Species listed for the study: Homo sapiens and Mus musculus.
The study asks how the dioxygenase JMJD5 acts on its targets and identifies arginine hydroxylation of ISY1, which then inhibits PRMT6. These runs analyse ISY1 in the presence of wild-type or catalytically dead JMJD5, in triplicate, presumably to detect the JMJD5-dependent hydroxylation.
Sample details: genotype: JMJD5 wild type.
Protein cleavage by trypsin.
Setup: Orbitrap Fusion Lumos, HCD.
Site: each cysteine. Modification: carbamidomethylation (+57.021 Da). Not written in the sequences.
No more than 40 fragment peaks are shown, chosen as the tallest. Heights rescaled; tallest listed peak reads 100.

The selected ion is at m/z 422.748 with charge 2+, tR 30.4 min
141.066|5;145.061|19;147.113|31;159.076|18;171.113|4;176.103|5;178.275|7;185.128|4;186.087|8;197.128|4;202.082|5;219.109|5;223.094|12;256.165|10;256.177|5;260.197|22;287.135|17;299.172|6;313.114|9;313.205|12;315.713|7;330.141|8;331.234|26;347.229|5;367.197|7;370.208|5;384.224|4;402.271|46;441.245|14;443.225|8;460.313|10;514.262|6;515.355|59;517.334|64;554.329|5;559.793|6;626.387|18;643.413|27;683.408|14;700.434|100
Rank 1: (+43.01)-TGQLAAIK 0.80; alternatively none of these 0.20
Observed mass: 843.481 Da
Annotated peaks:
141.066|5 "?";145.061|19 "b1";147.113|31 "y1";159.076|18 "?";171.113|4 "?";176.103|5 "?";178.275|7 "?";185.128|4 "internal-LA";186.087|8 "internal-GQ";197.128|4 "?";202.082|5 "b2";219.109|5 "?";223.094|12 "?";256.165|10 "internal-LAA";256.177|5 "?";260.197|22 "y2";287.135|17 "?";299.172|6 "internal-GQL";313.114|9 "b3-NH3";313.205|12 "?";315.713|7 "?";330.141|8 "b3";331.234|26 "y3";347.229|5 "?";367.197|7 "?";370.208|5 "internal-GQLA";384.224|4 "internal-QLAA";402.271|46 "y4";441.245|14 "?";443.225|8 "b4";460.313|10 "?";514.262|6 "b5";515.355|59 "y5";517.334|64 "?";554.329|5 "?";559.793|6 "?";626.387|18 "y6-NH3";643.413|27 "y6";683.408|14 "y7-NH3";700.434|100 "y7"